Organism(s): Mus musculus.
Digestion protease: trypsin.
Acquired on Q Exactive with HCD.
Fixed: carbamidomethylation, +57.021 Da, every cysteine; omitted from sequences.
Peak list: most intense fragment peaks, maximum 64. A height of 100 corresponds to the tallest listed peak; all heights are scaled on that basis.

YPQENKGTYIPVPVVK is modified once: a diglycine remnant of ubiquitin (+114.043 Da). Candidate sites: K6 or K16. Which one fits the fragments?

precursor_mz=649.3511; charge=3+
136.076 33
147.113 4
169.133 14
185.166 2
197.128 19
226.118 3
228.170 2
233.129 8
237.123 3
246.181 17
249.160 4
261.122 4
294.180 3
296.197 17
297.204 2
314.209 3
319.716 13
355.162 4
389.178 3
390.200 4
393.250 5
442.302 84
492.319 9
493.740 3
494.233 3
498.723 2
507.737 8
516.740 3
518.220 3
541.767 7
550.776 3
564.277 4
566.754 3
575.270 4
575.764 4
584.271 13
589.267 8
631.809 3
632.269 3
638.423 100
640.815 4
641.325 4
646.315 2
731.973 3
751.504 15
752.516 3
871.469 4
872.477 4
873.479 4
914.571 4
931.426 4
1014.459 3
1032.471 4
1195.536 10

With the modification at K6, the peptide reads YPQENK(gg)GTYIPVPVVK. Fits K6, not K16: y2 at 246.181, y4 at 442.302 and y6 at 638.423.

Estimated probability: 99%
Ions assigned:
m/z 147.113: y1
m/z 246.181: y2
m/z 442.302: y4
m/z 638.423: y6
m/z 319.716: y6++
m/z 751.504: y7
m/z 914.571: y8
m/z 261.122: b2
m/z 389.178: b3
m/z 518.220: b4
m/z 632.269: b5
m/z 931.426: b7
m/z 1032.471: b8
m/z 516.740: b8++
m/z 1195.536: b9
m/z 228.170: y2-H2O
m/z 1014.459: b8-H2O
m/z 507.737: b8-H2O++
m/z 589.267: b9-H2O++
m/z 233.129: a2
m/z 169.133: int. PV-CO
m/z 197.128: int. PV
m/z 226.118: int. PQ
m/z 294.180: int. PVP
m/z 296.197: int. VPV
m/z 355.162: int. PQE
m/z 393.250: int. PVPV
m/z 492.319: int. PVPVV
m/z 564.277: int. K(gg)GTY
m/z 136.076: Imm-Y